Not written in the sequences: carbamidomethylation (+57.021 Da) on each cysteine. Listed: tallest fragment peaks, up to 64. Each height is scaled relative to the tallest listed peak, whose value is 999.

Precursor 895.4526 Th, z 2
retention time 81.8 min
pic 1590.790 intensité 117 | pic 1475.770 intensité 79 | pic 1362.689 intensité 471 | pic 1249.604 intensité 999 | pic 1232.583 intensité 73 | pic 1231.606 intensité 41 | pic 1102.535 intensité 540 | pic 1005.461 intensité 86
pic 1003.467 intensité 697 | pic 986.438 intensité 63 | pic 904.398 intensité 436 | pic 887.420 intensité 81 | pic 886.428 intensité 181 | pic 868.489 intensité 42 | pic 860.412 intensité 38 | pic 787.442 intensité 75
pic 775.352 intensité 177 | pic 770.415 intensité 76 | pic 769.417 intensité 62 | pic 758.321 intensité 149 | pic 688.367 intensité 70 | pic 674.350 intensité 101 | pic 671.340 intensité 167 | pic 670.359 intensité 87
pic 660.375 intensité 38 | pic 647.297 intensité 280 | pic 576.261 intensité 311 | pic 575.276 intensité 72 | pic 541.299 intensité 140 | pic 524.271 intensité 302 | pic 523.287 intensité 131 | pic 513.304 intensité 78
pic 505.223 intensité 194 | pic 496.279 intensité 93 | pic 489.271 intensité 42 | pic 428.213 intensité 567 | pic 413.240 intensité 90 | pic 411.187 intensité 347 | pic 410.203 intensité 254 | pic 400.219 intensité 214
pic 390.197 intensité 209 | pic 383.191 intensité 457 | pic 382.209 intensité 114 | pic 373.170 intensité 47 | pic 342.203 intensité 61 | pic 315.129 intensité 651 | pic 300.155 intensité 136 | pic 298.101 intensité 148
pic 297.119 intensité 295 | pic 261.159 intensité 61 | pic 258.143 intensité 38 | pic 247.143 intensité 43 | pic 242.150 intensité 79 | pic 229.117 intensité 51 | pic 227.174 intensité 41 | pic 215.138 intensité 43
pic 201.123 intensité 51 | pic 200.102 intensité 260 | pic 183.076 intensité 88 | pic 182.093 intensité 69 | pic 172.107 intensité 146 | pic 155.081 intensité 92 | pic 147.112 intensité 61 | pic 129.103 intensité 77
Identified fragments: 1249.60 [y11], 1003.47 [y9], 315.13 [b3], 428.21 [b4], 1102.54 [y10], 1362.69 [y12], 904.40 [y8], 411.19 [b4-NH3], 576.26 [y5], 524.27 [b5-NH3], 297.12 [b3-H2O], 647.30 [y6], 200.10 [b2], 410.20 [b4-H2O], 400.22 [a4], 390.20 [y3], 505.22 [y4], 775.35 [y7], 671.34 [b6-NH3], 298.10 [b3-NH3], 172.11 [a2], 541.30 [b5], 300.16 [int(ADI)], 523.29 [b5-H2O], 1590.79 [y14], 413.24 [int(ADII)], 183.08 [b2-NH3], 670.36 [b6-H2O], 1475.77 [y13], 513.30 [a5], 129.10 [y1-H2O], 1232.58 [y11-NH3], 688.37 [b6], 182.09 [b2-H2O], 986.44 [y9-NH3], 769.42 [b7-H2O], 342.20 [int(DII)], 261.16 [int(IF)], 147.11 [y1], 229.12 [int(DI)], 201.12 [int(DI-CO)], 373.17 [y3-NH3], 247.14 [int(FV)], 489.27 [int(DIIF)], 868.49 [b8-H2O], 227.17 [int(II)], 258.14 [y2-H2O], 660.38 [a6]
Suggested sequence: QADIIFVVEQAADNEK - firm, 99%
PTMs: none
Calculated monoisotopic mass: 1788.8894 Da
Error: +0.7 ppm
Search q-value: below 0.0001
From protein: Apolipophorins (100120378, A0A7M7G5E8)
Residues: 3077-3092
Precursor neutral mass: 1788.891 Da
Order not fixed by the main ion series: Q1-A2, N14-E15

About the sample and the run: Taxon: Nasonia vitripennis. The digestion used trypsin. MS/MS acquired on Q Exactive HF.